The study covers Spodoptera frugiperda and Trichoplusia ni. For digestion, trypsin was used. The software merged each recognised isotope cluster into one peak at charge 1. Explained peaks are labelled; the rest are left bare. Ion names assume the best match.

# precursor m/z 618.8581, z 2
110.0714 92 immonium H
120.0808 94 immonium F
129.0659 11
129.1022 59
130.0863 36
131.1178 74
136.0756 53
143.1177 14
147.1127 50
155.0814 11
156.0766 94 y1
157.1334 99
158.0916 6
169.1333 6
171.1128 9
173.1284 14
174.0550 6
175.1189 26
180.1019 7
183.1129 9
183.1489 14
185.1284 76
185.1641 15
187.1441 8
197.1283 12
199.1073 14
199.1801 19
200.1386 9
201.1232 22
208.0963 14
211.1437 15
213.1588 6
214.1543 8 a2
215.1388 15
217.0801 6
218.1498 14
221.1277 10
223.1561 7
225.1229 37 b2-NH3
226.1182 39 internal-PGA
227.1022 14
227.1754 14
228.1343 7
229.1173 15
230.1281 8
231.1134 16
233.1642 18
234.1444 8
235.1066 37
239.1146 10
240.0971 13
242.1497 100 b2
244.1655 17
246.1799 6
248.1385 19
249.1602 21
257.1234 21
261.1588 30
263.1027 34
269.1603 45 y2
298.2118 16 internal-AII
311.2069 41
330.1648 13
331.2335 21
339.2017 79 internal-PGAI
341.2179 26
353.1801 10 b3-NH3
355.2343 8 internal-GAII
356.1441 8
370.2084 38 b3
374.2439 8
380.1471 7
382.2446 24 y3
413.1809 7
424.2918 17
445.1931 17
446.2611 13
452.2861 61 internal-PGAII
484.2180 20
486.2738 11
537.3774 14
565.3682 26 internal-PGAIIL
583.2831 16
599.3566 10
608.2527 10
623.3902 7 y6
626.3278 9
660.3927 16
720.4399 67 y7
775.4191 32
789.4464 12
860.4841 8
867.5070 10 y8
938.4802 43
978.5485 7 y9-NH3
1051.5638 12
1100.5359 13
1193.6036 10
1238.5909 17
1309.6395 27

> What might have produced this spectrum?
1) LQQFPGAIILH (0.99)